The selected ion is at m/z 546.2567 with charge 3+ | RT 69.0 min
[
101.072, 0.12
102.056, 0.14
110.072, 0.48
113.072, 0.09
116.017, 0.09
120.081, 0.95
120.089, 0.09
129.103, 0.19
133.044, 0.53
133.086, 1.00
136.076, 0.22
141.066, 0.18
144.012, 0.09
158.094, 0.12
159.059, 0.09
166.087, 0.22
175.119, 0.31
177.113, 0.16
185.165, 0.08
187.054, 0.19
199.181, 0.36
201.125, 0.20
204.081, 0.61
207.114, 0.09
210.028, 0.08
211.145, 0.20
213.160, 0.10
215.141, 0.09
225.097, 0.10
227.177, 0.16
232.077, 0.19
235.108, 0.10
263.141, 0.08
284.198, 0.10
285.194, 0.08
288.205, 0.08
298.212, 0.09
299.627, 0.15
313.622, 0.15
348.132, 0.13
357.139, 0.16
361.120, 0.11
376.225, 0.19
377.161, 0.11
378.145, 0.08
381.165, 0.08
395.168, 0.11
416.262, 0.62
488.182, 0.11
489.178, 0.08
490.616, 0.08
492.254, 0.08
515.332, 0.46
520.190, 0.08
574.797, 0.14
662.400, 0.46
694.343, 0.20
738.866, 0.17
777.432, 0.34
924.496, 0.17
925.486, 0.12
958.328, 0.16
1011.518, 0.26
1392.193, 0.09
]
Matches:
  C(+57.02)AEQHSFDFVQLR | firm
PTMs: carbamidomethylation on C1; Precursor mass error: +1.2 ppm; Cleavages seen: 12 of 12; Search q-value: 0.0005; Precursor neutral mass: 1635.748 Da; Specificity: one end was not made by the enzyme; Order not shown by the fragments: none
Fragment ions:
m/z 175.119: y1
m/z 288.205: y2
m/z 416.262: y3
m/z 515.332: y4
m/z 662.400: y5
m/z 777.432: y6
m/z 924.496: y7
m/z 574.797: y9(2+)
m/z 738.866: y12(2+)
m/z 232.077: b2
m/z 361.120: b3
m/z 489.178: b4
m/z 313.622: b5(2+)
m/z 357.139: b6(2+)
m/z 488.182: b8(2+)
m/z 158.094: y1-NH3
m/z 694.343: y11-H2O(2+)
m/z 348.132: b6-H2O(2+)
m/z 133.044: a1
m/z 204.081: a2
m/z 207.114: SF-CO internal
m/z 225.097: HS internal
m/z 235.108: SF internal
m/z 377.161: EQH-H2O internal
m/z 395.168: EQH internal
m/z 101.072: imm. Q
m/z 102.056: imm. E
m/z 110.072: imm. H
m/z 120.081: imm. F

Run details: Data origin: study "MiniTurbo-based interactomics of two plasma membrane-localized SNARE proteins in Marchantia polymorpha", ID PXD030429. In terms of species, the sample is from Marchantia polymorpha. enzyme=trypsin. Fragmentation was carried out by HCD, with Q Exactive as the instrument.